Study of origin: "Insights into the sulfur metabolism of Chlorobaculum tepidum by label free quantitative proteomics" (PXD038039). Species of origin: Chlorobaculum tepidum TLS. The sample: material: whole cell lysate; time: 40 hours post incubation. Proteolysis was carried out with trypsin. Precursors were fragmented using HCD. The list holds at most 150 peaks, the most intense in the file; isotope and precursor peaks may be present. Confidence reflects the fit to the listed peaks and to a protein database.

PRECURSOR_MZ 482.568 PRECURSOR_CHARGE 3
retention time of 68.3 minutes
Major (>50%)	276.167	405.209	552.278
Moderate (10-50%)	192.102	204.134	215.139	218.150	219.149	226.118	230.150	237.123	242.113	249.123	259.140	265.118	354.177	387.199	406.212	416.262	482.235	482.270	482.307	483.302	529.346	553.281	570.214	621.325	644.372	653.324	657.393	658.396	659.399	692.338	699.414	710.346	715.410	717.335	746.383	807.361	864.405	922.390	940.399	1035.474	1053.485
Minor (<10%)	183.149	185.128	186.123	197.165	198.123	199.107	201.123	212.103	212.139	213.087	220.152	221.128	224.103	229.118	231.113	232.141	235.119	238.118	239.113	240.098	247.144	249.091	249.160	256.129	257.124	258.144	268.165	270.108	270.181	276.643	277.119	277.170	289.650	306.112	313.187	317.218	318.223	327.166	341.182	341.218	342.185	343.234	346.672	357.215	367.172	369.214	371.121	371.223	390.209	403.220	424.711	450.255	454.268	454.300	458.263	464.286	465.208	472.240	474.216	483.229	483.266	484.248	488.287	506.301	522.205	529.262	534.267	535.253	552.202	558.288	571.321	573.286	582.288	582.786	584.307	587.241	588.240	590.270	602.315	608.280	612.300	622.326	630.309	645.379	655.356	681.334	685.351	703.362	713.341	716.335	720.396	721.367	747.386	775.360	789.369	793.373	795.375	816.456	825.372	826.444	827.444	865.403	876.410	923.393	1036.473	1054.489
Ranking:
* YTKLDDGTFETR, confident
Molecular formula: C63H96N16O23; Calculated monoisotopic mass: 1444.6834 Da; Share of listed intensity explained: 48%; Cleavages seen: 9 of 11; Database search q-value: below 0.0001; Measured neutral mass: 1444.682 Da; Order taken from the database: Y1-T2, T11-R12
Peak assignments: 201.123 internal LD-CO, 212.139 internal TK-H2O, 221.128 internal TF-CO, 229.118 internal LD, 230.150 internal TK, 231.113 internal TF-H2O, 237.123 a2, 249.123 internal TF, 259.140 y2-NH3, 265.118 b2, 276.167 y2, 276.643 y4++, 277.119 internal FE, 277.170 y2 13C, 327.166 y5++, 343.234 internal TKL, 346.672 y6-H2O++, 357.215 internal KLD, 387.199 y3-H2O, 405.209 y3, 406.212 y3 13C, 458.263 internal TKLD, 472.240 internal KLDD, 488.287 b4-H2O, 506.301 b4, 534.267 y4-H2O, 535.253 y4-NH3, 552.278 y4, 553.281 y4 13C, 582.288 y10-H2O++, 582.786 y10-H2O++ 13C, 621.325 b5, 622.326 b5 13C, 653.324 y5, 692.338 y6-H2O, 710.346 y6, 775.360 b7-H2O, 793.373 b7, 807.361 y7-H2O, 825.372 y7, 876.410 b8-H2O, 922.390 y8-H2O, 923.393 y8-H2O 13C, 940.399 y8, 1035.474 y9-H2O, 1036.473 y9-H2O 13C, 1053.485 y9, 1054.489 y9 13C